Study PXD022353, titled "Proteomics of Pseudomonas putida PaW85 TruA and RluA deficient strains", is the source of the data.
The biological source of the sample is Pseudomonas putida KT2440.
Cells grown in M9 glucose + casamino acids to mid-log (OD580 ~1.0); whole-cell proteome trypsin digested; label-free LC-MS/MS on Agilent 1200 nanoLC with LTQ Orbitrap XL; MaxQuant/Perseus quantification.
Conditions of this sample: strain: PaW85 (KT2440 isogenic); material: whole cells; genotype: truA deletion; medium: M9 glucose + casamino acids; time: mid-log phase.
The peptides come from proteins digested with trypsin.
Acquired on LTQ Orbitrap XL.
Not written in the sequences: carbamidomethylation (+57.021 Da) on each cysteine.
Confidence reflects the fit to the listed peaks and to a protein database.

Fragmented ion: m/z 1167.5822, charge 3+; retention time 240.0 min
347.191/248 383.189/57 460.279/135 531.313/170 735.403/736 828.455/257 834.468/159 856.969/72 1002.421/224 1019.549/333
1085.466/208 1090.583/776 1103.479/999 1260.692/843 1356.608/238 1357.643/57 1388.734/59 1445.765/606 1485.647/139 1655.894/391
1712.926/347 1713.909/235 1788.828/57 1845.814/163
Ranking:
#1 TPGHPEYGYTPGVETTTGPLGQGIANAVGFALAEK, high
Error: -0.3 ppm; Intensity explained: 96%; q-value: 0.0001; Source protein: Transketolase (tktA, Q88D62); Location: 97-131; Measured neutral mass: 3499.725 Da
Peak identities: y3 (347.191); y4 (460.279); y5 (531.313); y7 (735.403); y8 (834.468); y10 (1019.549); y11 (1090.583); y13 (1260.692); y14 (1388.734); y15 (1445.765); y17 (1655.894); y17^2+ (828.455); y18 (1712.926); y18^2+ (856.969); b9 (1002.421); b10 (1103.479); b13 (1356.608); b14 (1485.647); b17 (1788.828); b18 (1845.814); b10-H2O (1085.466); internal PGVE (383.189)